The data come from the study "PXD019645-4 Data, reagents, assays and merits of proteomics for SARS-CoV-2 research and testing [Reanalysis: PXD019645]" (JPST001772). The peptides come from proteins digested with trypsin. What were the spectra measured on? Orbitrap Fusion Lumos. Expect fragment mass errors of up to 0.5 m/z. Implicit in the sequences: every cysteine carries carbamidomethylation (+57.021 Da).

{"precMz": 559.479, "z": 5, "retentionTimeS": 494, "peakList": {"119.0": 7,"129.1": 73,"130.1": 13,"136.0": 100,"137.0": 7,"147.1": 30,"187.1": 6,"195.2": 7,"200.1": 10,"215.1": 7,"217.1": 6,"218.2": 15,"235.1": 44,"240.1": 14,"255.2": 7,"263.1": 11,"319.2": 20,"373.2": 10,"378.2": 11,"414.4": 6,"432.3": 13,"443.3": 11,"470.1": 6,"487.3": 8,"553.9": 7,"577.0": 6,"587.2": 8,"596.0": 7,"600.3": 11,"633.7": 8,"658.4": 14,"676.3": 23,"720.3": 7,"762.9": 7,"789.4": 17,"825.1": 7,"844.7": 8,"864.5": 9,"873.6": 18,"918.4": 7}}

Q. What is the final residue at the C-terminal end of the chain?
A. That is lysine (K).

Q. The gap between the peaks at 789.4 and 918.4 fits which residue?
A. Observed difference: 129.0. Matching residue: glutamate (E). Residue mass: 129.0.

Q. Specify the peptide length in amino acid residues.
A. Length: 24 residues.

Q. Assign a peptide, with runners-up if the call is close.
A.
1. YVDEKDVAKPSEEEQKELDEITAK (99%)

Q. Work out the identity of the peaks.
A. [(147.1, "y1"), (218.2, "y2"), (319.2, "y3"), (432.3, "y4"), (676.3, "y6"), (789.4, "y7"), (918.4, "y8"), (825.1, "y14²⁺"), (873.6, "y15²⁺"), (263.1, "b2"), (378.2, "b3"), (129.1, "y1-H2O"), (200.1, "y2-H2O"), (864.5, "y15-H2O²⁺"), (235.1, "a2"), (136.0, "imm Y")]

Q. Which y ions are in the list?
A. y1, y2, y3, y4, y6, y7, y8, y14 and y15.

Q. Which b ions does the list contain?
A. b2 and b3.

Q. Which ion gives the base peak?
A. The ion at m/z 136.0 is imm Y, corresponding to the immonium ion of tyrosine.

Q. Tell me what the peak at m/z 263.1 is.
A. For m/z 263.1, the assignment is b2: the first 2 residues (YV), charge 1+.